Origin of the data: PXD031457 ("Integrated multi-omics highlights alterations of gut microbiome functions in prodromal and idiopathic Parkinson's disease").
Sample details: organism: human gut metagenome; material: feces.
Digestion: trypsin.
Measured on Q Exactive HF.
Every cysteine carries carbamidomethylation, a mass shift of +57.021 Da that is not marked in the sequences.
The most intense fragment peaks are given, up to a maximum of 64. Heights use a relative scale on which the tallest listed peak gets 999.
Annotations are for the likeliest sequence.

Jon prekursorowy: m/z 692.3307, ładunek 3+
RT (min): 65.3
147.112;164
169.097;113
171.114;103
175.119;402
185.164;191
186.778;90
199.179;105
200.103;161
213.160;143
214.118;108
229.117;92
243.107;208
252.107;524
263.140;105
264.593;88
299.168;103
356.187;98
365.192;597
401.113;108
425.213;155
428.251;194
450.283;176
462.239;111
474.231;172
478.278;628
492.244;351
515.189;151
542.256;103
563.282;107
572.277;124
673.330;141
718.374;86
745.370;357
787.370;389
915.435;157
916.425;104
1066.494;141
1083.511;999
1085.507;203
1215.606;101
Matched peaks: 169.10 (int(PA)); 175.12 (y(1)); 200.10 (int(AQ)); 243.11 (int(QN)); 252.11 (b(3)); 365.19 (b(4)); 425.21 (y(3)); 450.28 (a(5)); 478.28 (b(5)); 515.19 (int(PCQE)); 542.26 (y(9)^2); 572.28 (y(4)); 673.33 (y(5)); 787.37 (y(6)); 915.44 (y(7)); 1066.49 (y(9)-NH3); 1083.51 (y(9))
Interpretation: GGHILPCQEPAQNTFYSR 0.99
Modified residues: only the fixed ones | Elemental formula: C90H135N27O28S | Backbone bonds with an ion: 10 of 17 | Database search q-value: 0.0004 | Observed mass: 2073.970 Da